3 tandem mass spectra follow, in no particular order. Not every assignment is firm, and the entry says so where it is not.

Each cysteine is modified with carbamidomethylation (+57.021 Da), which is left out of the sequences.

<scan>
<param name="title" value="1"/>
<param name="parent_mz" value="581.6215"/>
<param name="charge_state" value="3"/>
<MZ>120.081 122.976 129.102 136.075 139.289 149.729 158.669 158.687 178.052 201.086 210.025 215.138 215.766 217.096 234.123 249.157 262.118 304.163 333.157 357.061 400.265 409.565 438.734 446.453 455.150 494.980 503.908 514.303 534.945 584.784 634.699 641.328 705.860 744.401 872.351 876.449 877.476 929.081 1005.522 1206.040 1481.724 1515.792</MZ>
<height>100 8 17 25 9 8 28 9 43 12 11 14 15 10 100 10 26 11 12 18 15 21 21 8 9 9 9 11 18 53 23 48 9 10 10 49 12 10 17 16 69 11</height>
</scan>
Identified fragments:
400.265 → y3
514.303 → y4
876.449 → y7
438.734 → y7^2+
1005.522 → y8
584.784 → y9^2+
641.328 → y10^2+
705.860 → y11^2+
1481.724 → y12
262.118 → b2
333.157 → b3
234.123 → a2
201.086 → internal-AE
120.081 → immonium F
136.075 → immonium Y
Suggested sequence: NFAELYESFQNPKR
How sure: near certain, 99%
PTMs: none; Monoisotopic mass: 1741.8424 Da; Share of listed intensity explained: 60%; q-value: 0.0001; Protein: Peroxisomal ATPase PEX1 (PEX1, O43933); Taxon: Homo sapiens

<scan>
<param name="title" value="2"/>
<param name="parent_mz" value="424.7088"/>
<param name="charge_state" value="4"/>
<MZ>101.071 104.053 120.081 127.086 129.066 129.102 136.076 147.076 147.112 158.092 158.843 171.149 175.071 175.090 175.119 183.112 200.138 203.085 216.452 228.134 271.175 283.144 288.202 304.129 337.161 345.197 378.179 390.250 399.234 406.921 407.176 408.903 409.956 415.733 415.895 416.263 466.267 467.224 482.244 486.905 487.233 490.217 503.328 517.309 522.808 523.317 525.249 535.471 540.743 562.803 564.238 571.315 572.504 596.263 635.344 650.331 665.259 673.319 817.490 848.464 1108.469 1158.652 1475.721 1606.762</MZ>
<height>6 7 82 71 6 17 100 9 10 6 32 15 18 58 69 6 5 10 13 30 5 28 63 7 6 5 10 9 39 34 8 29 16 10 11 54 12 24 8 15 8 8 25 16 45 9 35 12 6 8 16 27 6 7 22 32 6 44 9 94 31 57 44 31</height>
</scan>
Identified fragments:
175.119 → y1
288.202 → y2
416.263 → y3
517.309 → y4
203.085 → b2
490.217 → b8^2+
1108.469 → b9
158.092 → y1-NH3
271.175 → y2-NH3
399.234 → y3-NH3
571.315 → y5-NH3
1475.721 → y12-H2O
1606.762 → y13-H2O
175.090 → a2
101.071 → immonium Q
104.053 → immonium M
120.081 → immonium F
Suggested sequence: AMDDKRFDEATQLR
How sure: near certain, 99%
PTMs: none; Monoisotopic mass: 1694.8046 Da; Share of listed intensity explained: 35%; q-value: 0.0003; Protein: ATP-dependent 6-phosphofructokinase, liver type (PFKL, P17858); Taxon: Homo sapiens

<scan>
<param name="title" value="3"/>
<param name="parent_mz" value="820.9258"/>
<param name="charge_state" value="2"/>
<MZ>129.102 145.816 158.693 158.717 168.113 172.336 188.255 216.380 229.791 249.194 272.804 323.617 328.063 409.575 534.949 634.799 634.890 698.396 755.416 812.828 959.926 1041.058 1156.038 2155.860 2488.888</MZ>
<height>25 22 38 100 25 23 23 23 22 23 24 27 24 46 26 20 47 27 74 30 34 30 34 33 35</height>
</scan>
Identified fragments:
755.416 → b6
Suggested sequence: QLKEQQMVMRGHR
How sure: toss-up, 55%

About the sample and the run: Species: Homo sapiens. DSP-crosslinked HCT116 lysates; antibody pull-down on protein G magnetic beads, on-column trypsin digestion, C18 StageTips; 50 cm PepMap column, 140 min gradient, Q Exactive Plus, data-dependent top-10 HCD; MaxQuant/Andromeda peak lists. Cleavage enzyme: trypsin. The instrument used was Q Exactive Plus. The software merged each recognised isotope cluster into one peak at charge 1.